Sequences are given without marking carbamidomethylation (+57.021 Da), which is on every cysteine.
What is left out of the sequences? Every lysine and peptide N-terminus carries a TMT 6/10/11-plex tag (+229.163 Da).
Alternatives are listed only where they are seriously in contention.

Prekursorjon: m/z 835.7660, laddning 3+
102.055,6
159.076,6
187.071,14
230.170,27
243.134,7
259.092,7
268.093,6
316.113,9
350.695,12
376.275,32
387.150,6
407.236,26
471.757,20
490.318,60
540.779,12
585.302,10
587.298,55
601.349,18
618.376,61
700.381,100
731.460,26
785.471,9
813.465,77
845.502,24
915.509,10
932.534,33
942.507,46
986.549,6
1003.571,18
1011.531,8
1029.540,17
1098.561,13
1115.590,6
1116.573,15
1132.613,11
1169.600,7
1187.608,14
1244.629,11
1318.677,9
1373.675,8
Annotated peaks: 376.275: y1 +K | 490.318: y2 +N | 618.376: y3 +Q | 731.460: y4 +L | 845.502: y5 +N | 932.534: y6 +S | 1003.571: y7 +A | 1132.613: y8 +E | 1318.677: y10 +GE | 587.298: b4 | 700.381: b5 +L | 813.465: b6 +I | 942.507: b7 +E | 1029.540: b8 +S | 1116.573: b9 +S | 1187.608: b10 +A | 1244.629: b11 +G | 1373.675: b12 +E | 601.349: y3-NH3 | 915.509: y6-NH3 | 986.549: y7-NH3 | 1115.590: y8-NH3 | 1011.531: b8-H2O | 1098.561: b9-H2O | 1169.600: b10-H2O | 785.471: a6 | 159.076: internal-SA | 187.071: internal-GE | 243.134: internal-IE | 259.092: internal-EE | 316.113: internal-GEE | 387.150: internal-AGEE | 102.055: immonium E | 230.170: intact tag
Rank 1: AGNDLIESSAGEEASNLQNK (high, 99%)
Modifications: only the fixed ones; Chemical formula: C98[13C]8H175N27[15N]2O40; Monoisotopic mass: 2504.2760 Da; Cleavages seen: 16 of 19; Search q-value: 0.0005; Neutral mass: 2504.276 Da

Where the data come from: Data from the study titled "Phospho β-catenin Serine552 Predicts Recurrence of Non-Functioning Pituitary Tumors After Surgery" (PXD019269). Biological source: Homo sapiens. Conditions of this sample: material: pituitary tumour tissue; clinical group: non-functioning pituitary tumour; extract: TiO2 phosphopeptide enrichment; tmt channels: non-invasive/non-recurrent (126), invasive (127, 129), recurrent (130); fraction: bRPLC fraction 12. Protease used: trypsin. Instrument = LTQ Orbitrap; fragmentation = HCD.